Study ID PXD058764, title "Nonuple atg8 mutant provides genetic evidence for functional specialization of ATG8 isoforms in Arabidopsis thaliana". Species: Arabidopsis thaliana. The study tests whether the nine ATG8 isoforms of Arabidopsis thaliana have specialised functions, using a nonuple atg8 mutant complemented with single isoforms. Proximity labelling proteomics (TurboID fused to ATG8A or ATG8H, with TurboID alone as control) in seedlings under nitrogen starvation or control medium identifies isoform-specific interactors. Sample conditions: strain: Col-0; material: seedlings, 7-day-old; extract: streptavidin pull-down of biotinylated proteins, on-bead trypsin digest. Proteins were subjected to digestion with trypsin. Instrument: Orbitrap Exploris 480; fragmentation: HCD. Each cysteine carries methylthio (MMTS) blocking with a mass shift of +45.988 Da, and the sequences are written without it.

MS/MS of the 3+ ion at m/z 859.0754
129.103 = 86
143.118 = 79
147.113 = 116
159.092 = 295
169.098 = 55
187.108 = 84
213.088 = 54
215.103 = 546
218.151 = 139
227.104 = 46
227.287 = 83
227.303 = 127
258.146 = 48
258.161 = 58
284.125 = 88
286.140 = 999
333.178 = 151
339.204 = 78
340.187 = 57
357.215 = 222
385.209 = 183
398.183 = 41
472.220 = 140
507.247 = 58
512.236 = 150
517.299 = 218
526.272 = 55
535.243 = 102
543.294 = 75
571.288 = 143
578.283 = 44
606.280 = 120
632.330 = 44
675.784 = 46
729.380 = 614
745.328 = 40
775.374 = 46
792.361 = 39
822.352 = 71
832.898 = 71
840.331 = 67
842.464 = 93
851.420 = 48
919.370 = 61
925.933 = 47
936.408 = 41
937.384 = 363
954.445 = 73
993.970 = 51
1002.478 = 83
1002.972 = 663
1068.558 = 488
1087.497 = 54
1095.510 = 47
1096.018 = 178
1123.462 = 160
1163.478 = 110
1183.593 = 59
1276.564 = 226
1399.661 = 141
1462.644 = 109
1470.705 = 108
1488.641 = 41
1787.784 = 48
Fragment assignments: 147.113: y1 | 218.151: y2 | 333.178: y3 | 517.299: y5 | 632.330: y6 | 729.380: y7 | 842.464: y8 | 1068.558: y10 | 1183.593: y11 | 1399.661: y13 | 1470.705: y14 | 832.898: y16(2+) | 925.933: y17(2+) | 954.445: y18(2+) | 1002.972: y19(2+) | 1096.018: y20(2+) | 215.103: b2 | 286.140: b3 | 385.209: b4 | 571.288: b5 | 129.103: y1-H2O | 526.272: y10-NH3(2+) | 993.970: y19-H2O(2+) | 745.328: b14-H2O(2+) | 187.108: a2 | 258.146: a3 | 357.215: a4 | 543.294: a5 | 213.088: int N[Deamidated]P | 227.104: int PE | 284.125: int PDA | 340.187: int PEL | 398.183: int PGWG | 472.220: int DAVW | 512.236: int PDALD | 535.243: int PGWGH | 606.280: int PGWGHA | 159.092: W immonium
Candidate: VDAVWPGWGHASEN[Deamidated]PELPDALDAK
ID confidence: 0.99
Modified residues: deamidation on N14; Formula: C116H167N29O38; Calculated monoisotopic mass: 2574.2027 Da; Error: +0.7 ppm; Explained intensity: 75%; Backbone bonds with an ion: 18 of 23